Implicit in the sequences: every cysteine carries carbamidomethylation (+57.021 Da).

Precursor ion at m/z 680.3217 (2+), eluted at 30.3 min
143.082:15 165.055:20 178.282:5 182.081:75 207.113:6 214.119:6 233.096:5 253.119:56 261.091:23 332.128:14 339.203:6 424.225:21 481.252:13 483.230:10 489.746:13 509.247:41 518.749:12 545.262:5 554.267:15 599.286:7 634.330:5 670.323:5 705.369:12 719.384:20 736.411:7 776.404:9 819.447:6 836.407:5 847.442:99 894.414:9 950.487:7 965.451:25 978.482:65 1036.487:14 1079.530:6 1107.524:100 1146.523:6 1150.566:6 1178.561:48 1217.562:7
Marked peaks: 182.081 y1 +Y; 253.119 y2 +A; 1146.523 y10; 1217.562 y11 +A; 143.082 b2 +AA; 214.119 b3 +A; 509.247 b6 +SAH; 719.384 b8 +PL; 847.442 b9 +Q; 424.225 b9++; 978.482 b10 +M; 489.746 b10++; 1107.524 b11 +E; 554.267 b11++; 1178.561 b12 +A; 545.262 b11-H2O++; 481.252 a6; 819.447 a9; 950.487 a10; 1079.530 a11; 1150.566 a12; 233.096 internal-ME-CO; 261.091 internal-ME; 332.128 internal-MEA; 339.203 internal-PLQ; 599.286 internal-PLQME; 670.323 internal-PLQMEA
Suggested sequence: AAASAHPLQMEAY 0.99
Modifications: none
Calculated monoisotopic mass: 1358.6289 Da
Precursor mass error: -0.0 ppm
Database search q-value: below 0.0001
Order not shown by the fragments: S4-H6, P7-L8

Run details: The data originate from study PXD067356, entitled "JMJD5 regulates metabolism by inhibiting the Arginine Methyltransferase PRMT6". The study's record names Homo sapiens and Mus musculus. Experimental condition: genotype: JMJD5 wild type. Digestion: trypsin. Mass spectrometer: Orbitrap Fusion Lumos. Fragmentation method: HCD.